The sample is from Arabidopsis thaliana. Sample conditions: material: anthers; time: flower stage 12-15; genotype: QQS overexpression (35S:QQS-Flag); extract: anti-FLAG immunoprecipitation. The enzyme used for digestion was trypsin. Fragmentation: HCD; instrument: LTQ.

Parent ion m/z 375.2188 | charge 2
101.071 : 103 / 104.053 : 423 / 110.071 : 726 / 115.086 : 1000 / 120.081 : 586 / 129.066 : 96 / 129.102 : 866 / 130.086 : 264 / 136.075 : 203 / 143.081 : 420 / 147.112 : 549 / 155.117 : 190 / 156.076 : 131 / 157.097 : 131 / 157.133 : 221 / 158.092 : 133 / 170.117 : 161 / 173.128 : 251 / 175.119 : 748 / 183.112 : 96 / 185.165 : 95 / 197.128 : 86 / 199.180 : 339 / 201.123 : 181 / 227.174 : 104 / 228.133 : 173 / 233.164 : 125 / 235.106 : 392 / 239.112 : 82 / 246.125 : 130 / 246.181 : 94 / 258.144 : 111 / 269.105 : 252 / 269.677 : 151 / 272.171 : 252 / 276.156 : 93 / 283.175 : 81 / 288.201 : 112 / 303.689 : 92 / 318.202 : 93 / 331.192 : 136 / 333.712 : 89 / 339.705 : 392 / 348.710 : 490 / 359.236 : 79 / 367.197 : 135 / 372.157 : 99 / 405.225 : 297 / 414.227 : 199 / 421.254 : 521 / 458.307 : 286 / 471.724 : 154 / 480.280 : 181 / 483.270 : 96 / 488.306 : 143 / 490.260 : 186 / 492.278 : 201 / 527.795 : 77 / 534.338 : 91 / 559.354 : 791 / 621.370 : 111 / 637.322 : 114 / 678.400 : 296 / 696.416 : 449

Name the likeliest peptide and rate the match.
{"AGSIFVR": "98%"}

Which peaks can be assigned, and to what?
y1+ (175.12), immonium F (120.08), y3+ (421.25), y1-NH3+ (158.09), int(GSI) (258.14), y5+ (621.37), a2+ (101.07), b2+ (129.07), y4+ (534.34)

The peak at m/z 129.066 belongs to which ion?
It is b2+ at m/z 129.066: the first 2 residues (AG), charge 1+.

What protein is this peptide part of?
Transcription elongation factor SPT6 homolog (SPT6, A8MS85), residues 947 to 953; number of other genes with the same peptide: 9.